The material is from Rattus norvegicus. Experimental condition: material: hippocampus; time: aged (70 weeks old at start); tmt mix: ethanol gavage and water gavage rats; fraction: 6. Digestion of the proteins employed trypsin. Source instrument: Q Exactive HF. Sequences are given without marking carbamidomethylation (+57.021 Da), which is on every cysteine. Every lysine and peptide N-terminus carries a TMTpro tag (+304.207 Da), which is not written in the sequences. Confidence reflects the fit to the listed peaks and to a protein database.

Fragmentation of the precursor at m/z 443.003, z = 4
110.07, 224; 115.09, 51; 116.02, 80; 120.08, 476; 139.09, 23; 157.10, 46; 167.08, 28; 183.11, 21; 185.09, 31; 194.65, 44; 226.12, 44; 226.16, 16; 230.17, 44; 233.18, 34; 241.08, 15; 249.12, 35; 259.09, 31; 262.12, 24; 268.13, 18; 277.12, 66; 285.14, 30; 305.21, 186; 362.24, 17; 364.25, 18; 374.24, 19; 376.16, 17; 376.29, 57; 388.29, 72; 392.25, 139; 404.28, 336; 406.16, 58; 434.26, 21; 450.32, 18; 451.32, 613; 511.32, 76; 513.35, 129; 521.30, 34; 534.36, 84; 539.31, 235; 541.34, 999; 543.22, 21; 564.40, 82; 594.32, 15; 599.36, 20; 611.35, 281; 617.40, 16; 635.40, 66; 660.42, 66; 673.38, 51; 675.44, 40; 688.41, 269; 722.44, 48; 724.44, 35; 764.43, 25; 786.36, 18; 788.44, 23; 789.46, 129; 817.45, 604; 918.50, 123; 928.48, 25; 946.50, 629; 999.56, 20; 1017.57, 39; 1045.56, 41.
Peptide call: VHFEEVLCK
P(correct): 99%
Share of listed intensity explained: 77%
Backbone bonds with an ion: 8 of 8
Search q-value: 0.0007
Organism: Rattus norvegicus
Measured neutral mass: 1767.983 Da
Order not fixed by the main ion series: none
Peak labels:
110.07	imm H
120.08	imm F
226.16	y1²⁺
241.08	int. EE-H2O
249.12	int. FE-CO
259.09	int. EE
277.12	int. FE
285.14	int. HF
305.21	tag ion
376.29	a1
404.28	b1
406.16	int. FEE
451.32	y1
513.35	a2
541.34	b2
543.22	int. HFEE
594.32	y2-NH3
611.35	y2
660.42	a3
688.41	b3
724.44	y3
789.46	a4
817.45	b4
918.50	a5
928.48	b5-H2O
946.50	b5
1017.57	a6
1045.56	b6